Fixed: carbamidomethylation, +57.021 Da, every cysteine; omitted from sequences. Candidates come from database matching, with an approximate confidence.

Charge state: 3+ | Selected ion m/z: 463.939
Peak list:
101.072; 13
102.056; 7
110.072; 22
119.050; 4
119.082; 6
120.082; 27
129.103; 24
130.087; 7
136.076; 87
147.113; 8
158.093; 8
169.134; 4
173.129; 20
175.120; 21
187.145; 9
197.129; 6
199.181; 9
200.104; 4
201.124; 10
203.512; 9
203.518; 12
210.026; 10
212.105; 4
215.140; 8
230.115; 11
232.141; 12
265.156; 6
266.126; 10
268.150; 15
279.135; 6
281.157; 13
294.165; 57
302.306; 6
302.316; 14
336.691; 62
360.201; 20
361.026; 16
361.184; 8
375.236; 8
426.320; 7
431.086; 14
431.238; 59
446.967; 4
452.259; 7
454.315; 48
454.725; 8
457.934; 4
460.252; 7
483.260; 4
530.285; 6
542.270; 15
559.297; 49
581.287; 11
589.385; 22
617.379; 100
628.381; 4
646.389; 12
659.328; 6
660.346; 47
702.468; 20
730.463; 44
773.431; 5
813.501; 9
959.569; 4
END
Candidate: RLLAYLTQAQGR 99%
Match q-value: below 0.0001 | Source protein: Cyclin-G1 (CCNI2, E1BC90) | Residues: 126-137 | Measured neutral mass: 1388.795 Da | Stretches of unproven order: R1-A4
Peak identities: b5 at 617.379, imm(Y) at 136.076, y4 at 431.238, y5 at 559.297, b4 at 454.315, y6 at 660.346, b6 at 730.463, a5 at 589.385, y1 at 175.120, a6 at 702.468, y3 at 360.201, y5-NH3 at 542.270, imm(Q) at 101.072, y2 at 232.141, int TQ at 230.115, int LT-CO at 187.145, b7-H2O at 813.501, int LT at 215.140, y1-NH3 at 158.093, a4 at 426.320, int LT-H2O at 197.129, y7 at 773.431, int QA at 200.104, b8 at 959.569, precursor-H2O³⁺ at 457.934, int TQ-H2O at 212.105

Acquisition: Sample origin: Bos taurus. Pooled oocytes lysed in 8 M urea, reduced, alkylated, trypsin digested, desalted on Oasis HLB; nanoAcquity UPLC with a T3 HSS C18 column and a 155 min gradient; Q Exactive HF, DDA Top20. Conditions of this sample: material: in vitro matured oocytes (pool of 200). Proteolytic enzyme: trypsin.